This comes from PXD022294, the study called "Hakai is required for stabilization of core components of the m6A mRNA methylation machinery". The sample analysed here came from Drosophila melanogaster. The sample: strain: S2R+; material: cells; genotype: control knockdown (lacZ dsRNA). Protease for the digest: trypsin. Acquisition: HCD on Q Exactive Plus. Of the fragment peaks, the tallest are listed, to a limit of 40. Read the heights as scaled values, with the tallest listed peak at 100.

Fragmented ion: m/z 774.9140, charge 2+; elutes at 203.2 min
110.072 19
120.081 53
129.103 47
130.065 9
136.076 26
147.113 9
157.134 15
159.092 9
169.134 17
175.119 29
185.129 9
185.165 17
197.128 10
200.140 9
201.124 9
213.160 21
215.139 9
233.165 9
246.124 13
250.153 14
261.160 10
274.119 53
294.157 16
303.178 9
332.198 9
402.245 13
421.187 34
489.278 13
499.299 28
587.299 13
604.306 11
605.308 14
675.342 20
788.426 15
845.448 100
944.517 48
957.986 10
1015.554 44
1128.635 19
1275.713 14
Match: SWFLAVGLADNTVR, 99%
Modified residues: none
Formula: C71H109N19O20
Calculated mass: 1547.8096 Da
Precursor error: +2.5 ppm
Matched intensity: 67%
Backbone bonds with an ion: 10 of 13
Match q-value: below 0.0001
Protein's organism: Drosophila melanogaster
Residues the ladder does not order: S1-W2, N11-V13
Interpreted peaks: 845.45 y8, 120.08 immonium F, 274.12 b2, 944.52 y9, 1015.55 y10, 421.19 b3, 175.12 y1, 675.34 y6, 1128.64 y11, 157.13 int(LA-CO), 788.43 y7, 1275.71 y12, 605.31 b5, 587.30 b5-H2O, 489.28 y4, 246.12 a2, 604.31 y5, 261.16 int(FL), 233.17 int(FL-CO), 159.09 immonium W, 185.13 int(LA), 201.12 int(TV), 332.20 int(FLA)